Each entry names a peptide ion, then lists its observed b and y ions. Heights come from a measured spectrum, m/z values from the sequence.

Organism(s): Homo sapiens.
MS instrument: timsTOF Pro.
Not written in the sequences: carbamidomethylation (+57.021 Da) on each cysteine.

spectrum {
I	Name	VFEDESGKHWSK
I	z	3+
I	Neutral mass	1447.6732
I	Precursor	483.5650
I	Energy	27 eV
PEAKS
557.283; 999 [y4+]
601.775; 612 [y10++]
234.145; 475 [y2+]
479.741; 408 [y8++]
537.254; 341 [y9++]
675.310; 325 [y11++]
685.378; 291 [y5+]
420.224; 270 [y3+]
958.474; 258 [y8+]
446.706; 237 [b8++]
371.703; 225 [y6++]
742.399; 221 [y6+]
1073.501; 162 [y9+]
1029.464; 154 [b9+]
620.256; 42 [b5+]
829.432; 42 [y7+]
}

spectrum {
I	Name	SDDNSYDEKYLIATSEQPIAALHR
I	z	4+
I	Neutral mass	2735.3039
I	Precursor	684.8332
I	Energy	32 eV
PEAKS
905.532; 999 [y8+]
777.473; 773 [y7+]
389.240; 701 [y7++]
680.420; 666 [y6+]
567.336; 511 [y5+]
519.168; 500 [b5+]
425.262; 380 [y3+]
496.299; 369 [y4+]
1330.543; 155 [b11+]
647.349; 119 [y12++]
}

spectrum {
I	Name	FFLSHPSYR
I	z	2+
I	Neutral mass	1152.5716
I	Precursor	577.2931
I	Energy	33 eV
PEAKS
522.267; 999 [y4+]
859.442; 482 [y7+]
746.358; 338 [y6+]
295.144; 300 [b2+]
729.372; 229 [b6+]
425.214; 201 [y3+]
659.326; 194 [y5+]
338.182; 139 [y2+]
408.228; 92 [b3+]
632.319; 76 [b5+]
1006.510; 26 [y8+]
}

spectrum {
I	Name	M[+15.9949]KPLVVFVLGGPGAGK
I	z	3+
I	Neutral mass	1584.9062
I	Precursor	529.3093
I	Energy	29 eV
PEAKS
543.289; 999 [y7+]
486.274; 511 [b4+]
429.246; 404 [y5+]
585.343; 336 [b5+]
684.411; 322 [b6+]
656.378; 305 [b13++]
204.134; 288 [y2+]
656.373; 285 [y8+]
486.267; 268 [y6+]
332.193; 206 [y4+]
902.509; 192 [y10+]
930.548; 155 [b8+]
373.190; 133 [b3+]
275.171; 116 [y3+]
416.243; 93 [b7++]
755.441; 82 [y9+]
831.480; 79 [b7+]
720.408; 56 [b15++]
}

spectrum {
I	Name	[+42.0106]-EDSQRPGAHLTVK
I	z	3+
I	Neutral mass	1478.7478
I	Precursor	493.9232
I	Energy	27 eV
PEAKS
597.341; 999 [y11++]
553.825; 561 [y10++]
287.087; 551 [b2+]
460.313; 441 [y4+]
347.229; 424 [y3+]
510.728; 376 [b9++]
334.708; 324 [y6++]
654.855; 310 [y12++]
489.796; 293 [y9++]
246.181; 241 [y2+]
567.270; 227 [b10++]
812.353; 224 [b7+]
658.279; 210 [b5+]
617.794; 207 [b11++]
597.372; 203 [y5+]
883.390; 203 [b8+]
299.190; 196 [y5++]
1020.449; 172 [b9+]
822.483; 148 [y8+]
411.745; 90 [y8++]
725.430; 76 [y7+]
978.584; 45 [y9+]
668.409; 34 [y6+]
}

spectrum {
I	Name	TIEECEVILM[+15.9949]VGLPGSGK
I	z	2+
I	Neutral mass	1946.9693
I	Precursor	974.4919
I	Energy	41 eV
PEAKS
445.241; 999 [y5+]
615.346; 433 [y7+]
215.139; 419 [b2+]
1475.760; 419 [y14+]
291.166; 405 [y3+]
633.255; 398 [b5+]
204.134; 370 [y2+]
558.325; 349 [y6+]
974.534; 321 [y10+]
1333.638; 300 [b11+]
473.224; 280 [b4+]
1087.618; 280 [y11+]
1186.686; 280 [y12+]
714.414; 245 [y8+]
1234.569; 217 [b10+]
1315.729; 196 [y13+]
1503.743; 182 [b13+]
861.450; 175 [y9+]
974.450; 175 [b8+]
861.366; 147 [b7+]
762.297; 140 [b6+]
}

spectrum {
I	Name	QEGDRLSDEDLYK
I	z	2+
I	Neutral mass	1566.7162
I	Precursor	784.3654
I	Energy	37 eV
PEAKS
667.330; 999 [y5+]
786.374; 809 [b7+]
1030.444; 809 [b9+]
1145.471; 719 [b10+]
423.260; 669 [y3+]
901.401; 559 [b8+]
782.357; 490 [y6+]
315.130; 470 [b3+]
430.157; 460 [b4+]
869.389; 430 [y7+]
1421.618; 430 [b12+]
310.176; 350 [y2+]
1258.555; 220 [b11+]
538.287; 100 [y4+]
}

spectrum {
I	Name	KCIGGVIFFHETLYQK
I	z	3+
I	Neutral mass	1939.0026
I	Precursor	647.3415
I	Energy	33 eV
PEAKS
644.829; 999 [b11++]
459.238; 500 [b4+]
918.468; 470 [y7+]
511.778; 432 [b9++]
728.412; 422 [b7+]
438.235; 402 [y3+]
826.446; 388 [y14++]
695.353; 378 [b12++]
781.409; 364 [y6+]
459.738; 344 [y7++]
438.244; 310 [b8++]
606.806; 306 [y9++]
391.208; 301 [y6++]
875.481; 301 [b8+]
663.348; 291 [y10++]
906.461; 252 [y15++]
516.260; 242 [b5+]
533.272; 238 [y8++]
712.882; 228 [y11++]
275.171; 223 [y2+]
551.319; 218 [y4+]
652.366; 218 [y5+]
580.308; 204 [b10++]
289.133; 199 [b2+]
751.895; 179 [b13++]
1022.549; 179 [b9+]
1212.605; 141 [y9+]
897.456; 107 [b15++]
402.217; 102 [b3+]
769.904; 97 [y13++]
615.328; 49 [b6+]
1065.536; 49 [y8+]
}

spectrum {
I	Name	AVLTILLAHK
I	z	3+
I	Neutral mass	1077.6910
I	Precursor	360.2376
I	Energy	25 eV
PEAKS
284.172; 999 [y2+]
795.509; 633 [y7+]
385.245; 563 [b4+]
468.293; 394 [y4+]
355.209; 295 [y3+]
581.377; 141 [y5+]
}

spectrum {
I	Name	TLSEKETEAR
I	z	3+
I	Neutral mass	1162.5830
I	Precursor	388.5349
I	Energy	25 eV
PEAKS
605.289; 999 [y5+]
476.246; 946 [y4+]
475.233; 391 [y8++]
375.199; 380 [y3+]
431.214; 307 [b4+]
733.384; 233 [y6+]
246.156; 227 [y2+]
862.427; 143 [y7+]
949.458; 106 [y8+]
367.196; 53 [y6++]
}

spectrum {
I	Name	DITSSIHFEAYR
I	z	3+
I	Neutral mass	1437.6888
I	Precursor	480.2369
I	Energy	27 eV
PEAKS
685.330; 999 [y5+]
511.756; 519 [y8++]
605.796; 488 [y10++]
411.698; 480 [y6++]
538.262; 374 [y4+]
409.219; 362 [y3+]
468.240; 338 [y7++]
822.389; 322 [y6+]
555.272; 260 [y9++]
935.473; 252 [y7+]
330.166; 236 [b3+]
338.182; 181 [y2+]
1022.505; 138 [y8+]
}